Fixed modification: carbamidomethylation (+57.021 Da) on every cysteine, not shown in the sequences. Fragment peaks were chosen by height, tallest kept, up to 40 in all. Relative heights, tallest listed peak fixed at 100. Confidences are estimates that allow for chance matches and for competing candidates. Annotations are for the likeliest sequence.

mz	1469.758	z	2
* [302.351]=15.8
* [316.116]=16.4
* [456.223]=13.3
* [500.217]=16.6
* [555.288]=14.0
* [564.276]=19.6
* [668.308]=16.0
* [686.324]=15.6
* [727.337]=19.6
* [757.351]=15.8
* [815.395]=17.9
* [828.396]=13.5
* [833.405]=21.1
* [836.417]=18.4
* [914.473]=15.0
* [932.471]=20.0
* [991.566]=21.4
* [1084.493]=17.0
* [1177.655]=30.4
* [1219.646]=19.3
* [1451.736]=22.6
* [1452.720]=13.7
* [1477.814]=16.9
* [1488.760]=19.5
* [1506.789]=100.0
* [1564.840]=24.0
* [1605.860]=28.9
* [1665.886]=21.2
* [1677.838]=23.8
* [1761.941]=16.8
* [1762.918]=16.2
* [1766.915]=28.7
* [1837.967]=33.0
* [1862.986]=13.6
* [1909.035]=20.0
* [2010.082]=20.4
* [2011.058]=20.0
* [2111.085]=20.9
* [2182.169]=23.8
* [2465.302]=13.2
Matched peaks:
991.57: y9
1177.66: y11
1477.81: y14
1564.84: y15
1665.89: y16
1766.92: y17
1837.97: y18
1909.04: y19
2010.08: y20
2111.09: y21
2182.17: y22
686.32: b7
757.35: b8
828.40: b9
500.22: b5-H2O
668.31: b7-H2O
Hits:
1) [Acetyl]-M[Oxidation]LGTGPAAATTAATTSSNVSVLQQFASGLK, highly likely
PTMs: acetylation on the N-terminus and oxidation on M1
Elemental formula: C125H208N34O45S
Backbone bonds with an ion: 12 of 29
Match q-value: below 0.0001
From protein: Serine/threonine-protein kinase mTOR (MTOR, P42345)
Residues: 1-30
Observed mass: 2937.501 Da

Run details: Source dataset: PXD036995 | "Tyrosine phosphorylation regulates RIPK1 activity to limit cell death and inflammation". Sampled organism(s): Homo sapiens. Conditions of this sample: strain: HEK293T; material: cells; genotype: overexpression of Flag-tagged human RIPK1; treatment: anti-Flag pull-down of Flag-RIPK1; extract: anti-Flag immunoprecipitate, in-gel tryptic digest. Cleaved with trypsin. The spectra come from Orbitrap Fusion, and fragmentation was by HCD.